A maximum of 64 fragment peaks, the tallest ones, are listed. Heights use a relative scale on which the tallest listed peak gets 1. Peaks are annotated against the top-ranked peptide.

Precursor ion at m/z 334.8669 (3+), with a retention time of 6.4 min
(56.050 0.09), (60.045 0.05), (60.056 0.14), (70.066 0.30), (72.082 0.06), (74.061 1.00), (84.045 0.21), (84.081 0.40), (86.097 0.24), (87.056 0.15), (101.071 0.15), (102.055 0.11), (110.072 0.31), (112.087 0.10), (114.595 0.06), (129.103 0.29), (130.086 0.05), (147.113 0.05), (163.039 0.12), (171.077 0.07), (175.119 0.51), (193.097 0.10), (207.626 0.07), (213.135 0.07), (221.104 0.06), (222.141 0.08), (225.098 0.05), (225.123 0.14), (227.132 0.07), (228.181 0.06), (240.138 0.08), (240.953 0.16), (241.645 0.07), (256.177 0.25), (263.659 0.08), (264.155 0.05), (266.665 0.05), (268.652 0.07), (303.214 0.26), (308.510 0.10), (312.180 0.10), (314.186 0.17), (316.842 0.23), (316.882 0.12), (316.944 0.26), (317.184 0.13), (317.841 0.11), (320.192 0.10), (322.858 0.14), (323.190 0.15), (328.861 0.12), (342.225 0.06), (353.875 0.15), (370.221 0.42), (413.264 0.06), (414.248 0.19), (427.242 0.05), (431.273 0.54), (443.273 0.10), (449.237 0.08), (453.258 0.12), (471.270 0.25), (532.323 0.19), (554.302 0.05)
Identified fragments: 72.082: imm V | 74.061: imm T | 84.045: imm Q-NH3 | 84.081: imm K-NH3 | 87.056: imm N | 101.071: imm Q | 112.087: imm R-NH3 | 175.119: y1 | 207.626: y3-NH3(2+) | 227.132: b4-H2O(2+) | 228.181: a2 | 256.177: b2 | 266.665: y4(2+) | 303.214: y2 | 317.184: y5(2+) | 328.861: precursor-H2O(3+) | 342.225: a3 | 370.221: b3 | 413.264: y3-H2O | 414.248: y3-NH3 | 431.273: y3 | 443.273: a4 | 453.258: b4-H2O | 471.270: b4 | 532.323: y4 | 554.302: b5-H2O
First choice: RVNTTQKR
Estimated confidence: 0.99
Modified residues: none
Monoisotopic mass: 1001.5730 Da
Matched intensity: 55%
Bond coverage: 6 of 7
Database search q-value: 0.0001
Protein's organism: Homo sapiens

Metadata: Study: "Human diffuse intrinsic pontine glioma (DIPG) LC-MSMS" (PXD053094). The sample analysed here came from Homo sapiens. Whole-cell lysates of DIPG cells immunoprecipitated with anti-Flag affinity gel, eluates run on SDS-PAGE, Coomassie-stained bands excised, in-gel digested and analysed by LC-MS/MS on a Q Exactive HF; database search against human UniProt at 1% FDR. The sample: material: anti-Flag immunoprecipitate from whole-cell lysate; extract: Flag affinity pull-down, SDS-PAGE gel bands. Proteolysis was carried out with trypsin. Precursors were fragmented using HCD; instrument: Q Exactive HF.